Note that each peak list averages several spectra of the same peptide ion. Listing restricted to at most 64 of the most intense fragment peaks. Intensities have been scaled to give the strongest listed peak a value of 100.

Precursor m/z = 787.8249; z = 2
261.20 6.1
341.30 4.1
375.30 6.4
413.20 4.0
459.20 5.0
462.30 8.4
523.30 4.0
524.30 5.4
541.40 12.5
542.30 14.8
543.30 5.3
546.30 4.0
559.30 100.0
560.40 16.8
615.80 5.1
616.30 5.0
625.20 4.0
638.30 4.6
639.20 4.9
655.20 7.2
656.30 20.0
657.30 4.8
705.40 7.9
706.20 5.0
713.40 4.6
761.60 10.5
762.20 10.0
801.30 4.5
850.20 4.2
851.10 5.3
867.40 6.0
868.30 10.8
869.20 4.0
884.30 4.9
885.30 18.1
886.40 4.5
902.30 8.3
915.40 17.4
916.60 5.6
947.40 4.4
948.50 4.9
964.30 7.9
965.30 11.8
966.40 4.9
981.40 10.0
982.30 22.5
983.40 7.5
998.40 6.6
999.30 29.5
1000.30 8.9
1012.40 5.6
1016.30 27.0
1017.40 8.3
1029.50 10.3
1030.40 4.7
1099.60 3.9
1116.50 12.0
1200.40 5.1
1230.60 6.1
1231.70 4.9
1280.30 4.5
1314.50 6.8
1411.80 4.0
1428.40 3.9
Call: NDDNSNNQNPSNNK
Estimated probability: 0.99
Mods: none | Monoisotopic mass: 1573.6353 Da | Cleavages seen: 11 of 13 | From protein: V-type ATPase assembly factor pkr1 (pkr1, Q9P7Y3) | Position in protein: 87-100 | Residues whose order the peaks leave open: N1-D3
Marked peaks: 559.30 (y5+), 999.30 (b9-NH3+), 1016.30 (b9+), 656.30 (y6-NH3+), 885.30 (b8-NH3+), 915.40 (y8+), 560.40 (y5+ M+1), 542.30 (y5-NH3+), 1116.50 (y10+), 1029.50 (y9+), 1000.30 (b9-NH3+ M+1), 462.30 (y4+), 1017.40 (b9+ M+1), 902.30 (b8+), 1314.50 (b12+), 998.40 (b9-H2O+), 375.30 (y3+), 1230.60 (y11+), 261.20 (y2+), 1012.40 (y9-NH3+), 916.60 (y8+ M+1), 543.30 (y5-NH3+ M+1), 1200.40 (b11+), 615.80 (y11++), 459.20 (b4+), 1231.70 (y11+ M+1), 884.30 (b8-H2O+), 657.30 (y6-NH3+ M+1), 1030.40 (y9+ M+1), 801.30 (y7+), 886.40 (b8-NH3+ M+1), 546.30 (b5+), 1428.40 (b13+)

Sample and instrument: The sample comes from Schizosaccharomyces pombe. The fragments were produced by CID. Fragment masses are of low resolution, good to about 0.5 m/z.